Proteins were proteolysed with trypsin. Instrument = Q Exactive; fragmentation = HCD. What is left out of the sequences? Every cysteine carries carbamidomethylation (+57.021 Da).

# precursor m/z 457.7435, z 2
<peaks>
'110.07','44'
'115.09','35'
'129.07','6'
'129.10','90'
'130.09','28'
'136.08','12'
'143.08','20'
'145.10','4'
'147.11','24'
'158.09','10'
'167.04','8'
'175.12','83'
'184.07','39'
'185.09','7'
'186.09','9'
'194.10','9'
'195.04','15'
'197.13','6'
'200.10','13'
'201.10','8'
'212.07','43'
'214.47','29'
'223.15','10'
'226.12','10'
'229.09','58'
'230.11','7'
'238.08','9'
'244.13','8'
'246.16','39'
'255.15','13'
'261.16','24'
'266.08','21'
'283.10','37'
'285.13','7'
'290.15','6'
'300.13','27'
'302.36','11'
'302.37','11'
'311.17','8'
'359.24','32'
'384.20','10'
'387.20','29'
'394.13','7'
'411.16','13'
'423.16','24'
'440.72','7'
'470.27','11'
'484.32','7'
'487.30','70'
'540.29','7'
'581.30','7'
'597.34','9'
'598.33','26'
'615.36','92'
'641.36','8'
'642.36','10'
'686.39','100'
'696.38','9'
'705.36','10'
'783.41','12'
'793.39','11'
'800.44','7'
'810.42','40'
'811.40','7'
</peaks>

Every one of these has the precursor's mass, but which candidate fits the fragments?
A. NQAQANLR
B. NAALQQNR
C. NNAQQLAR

Answer: C

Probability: 99%
Identified fragments: y1-NH3 = 158.09; y1 = 175.12; internal NA = 186.09; internal AQ = 200.10; a2 = 201.10; b2-NH3 = 212.07; b2 = 229.09; y2 = 246.16; b3-NH3 = 283.10; b3 = 300.13; y3 = 359.24; b4-NH3 = 411.16; y4-NH3 = 470.27; y4 = 487.30; y5-NH3 = 598.33; y5 = 615.36; y6 = 686.39; y7-NH3 = 783.41; y7 = 800.44